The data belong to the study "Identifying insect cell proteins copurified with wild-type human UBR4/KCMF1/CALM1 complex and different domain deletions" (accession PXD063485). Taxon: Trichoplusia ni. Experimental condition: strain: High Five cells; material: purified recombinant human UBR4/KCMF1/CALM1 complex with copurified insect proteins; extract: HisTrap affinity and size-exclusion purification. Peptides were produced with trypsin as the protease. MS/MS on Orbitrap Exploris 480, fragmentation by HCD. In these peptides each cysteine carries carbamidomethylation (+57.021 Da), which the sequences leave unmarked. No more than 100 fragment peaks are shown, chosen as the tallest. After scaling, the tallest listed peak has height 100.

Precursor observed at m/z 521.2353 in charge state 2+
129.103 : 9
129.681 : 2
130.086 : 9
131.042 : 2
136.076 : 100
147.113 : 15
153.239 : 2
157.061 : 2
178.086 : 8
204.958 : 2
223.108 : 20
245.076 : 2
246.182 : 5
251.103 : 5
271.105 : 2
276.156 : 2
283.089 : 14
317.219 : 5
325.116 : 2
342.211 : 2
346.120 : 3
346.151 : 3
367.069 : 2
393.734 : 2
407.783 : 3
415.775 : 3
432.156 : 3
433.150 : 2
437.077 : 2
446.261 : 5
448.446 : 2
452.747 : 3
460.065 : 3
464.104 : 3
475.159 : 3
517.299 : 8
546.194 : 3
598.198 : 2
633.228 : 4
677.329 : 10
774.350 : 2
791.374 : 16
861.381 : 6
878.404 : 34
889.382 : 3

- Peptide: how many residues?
  Peptide length = 9 residues.

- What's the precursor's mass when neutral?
  1040.456 Da; that is (m/z − 1.00728) times 2.

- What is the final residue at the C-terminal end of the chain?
  K, that is, lysine.

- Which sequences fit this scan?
  YSNCAEAVK (0.99)

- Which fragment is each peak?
  Imm-Y at 136.076, y8 at 878.404, a2 at 223.108, y7 at 791.374, y1 at 147.113, y6 at 677.329, y1-NH3 at 130.086, y1-H2O at 129.103, y5 at 517.299, y8-NH3 at 861.381, y4 at 446.261, b2 at 251.103, y2 at 246.182, y3 at 317.219, int(NCA) at 346.120, int(CAEA) at 432.156, int(NCAE) at 475.159, y7-NH3 at 774.350, int(SNCA) at 433.150

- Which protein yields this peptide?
  Uncharacterized protein LOC113498627 (LOC113498627, A0A7E5W1L2), residues 1703 to 1711.

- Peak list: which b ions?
  b2.

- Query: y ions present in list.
  y1, y2, y3, y4, y5, y6, y7 and y8.